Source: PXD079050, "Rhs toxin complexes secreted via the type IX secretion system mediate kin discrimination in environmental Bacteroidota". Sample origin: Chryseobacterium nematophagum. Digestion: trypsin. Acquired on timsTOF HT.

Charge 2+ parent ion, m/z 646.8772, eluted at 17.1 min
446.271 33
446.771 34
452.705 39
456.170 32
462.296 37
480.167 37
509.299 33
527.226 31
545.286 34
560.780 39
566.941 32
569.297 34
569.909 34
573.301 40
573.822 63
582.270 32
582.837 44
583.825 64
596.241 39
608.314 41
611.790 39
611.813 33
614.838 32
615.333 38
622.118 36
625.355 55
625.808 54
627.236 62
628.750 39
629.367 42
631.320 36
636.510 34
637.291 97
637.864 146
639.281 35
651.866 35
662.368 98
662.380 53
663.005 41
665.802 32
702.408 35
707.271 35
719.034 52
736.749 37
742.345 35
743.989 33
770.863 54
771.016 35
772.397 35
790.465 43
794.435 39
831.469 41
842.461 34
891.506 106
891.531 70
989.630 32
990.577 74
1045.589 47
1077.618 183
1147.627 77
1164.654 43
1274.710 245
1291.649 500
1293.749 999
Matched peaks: 462.296 = y4 | 573.822 = b11++ | 582.837 = y11++ | 637.864 = parent-H2O++ | 662.368 = y6 | 702.408 = b7 | 790.465 = y7 | 831.469 = b8 | 891.506 = y8 | 990.577 = y9 | 1045.589 = b10 | 1077.618 = y10 | 1147.627 = y11-NH3 | 1164.654 = y11
Putative IDs:
1) KSSVTKAELTTK (prob. 0.99)
Modified residues: none | Elemental formula: C55H101N15O20 | Precursor error: +4.0 ppm | Matched intensity: 22% | Taxon: Chryseobacterium nematophagum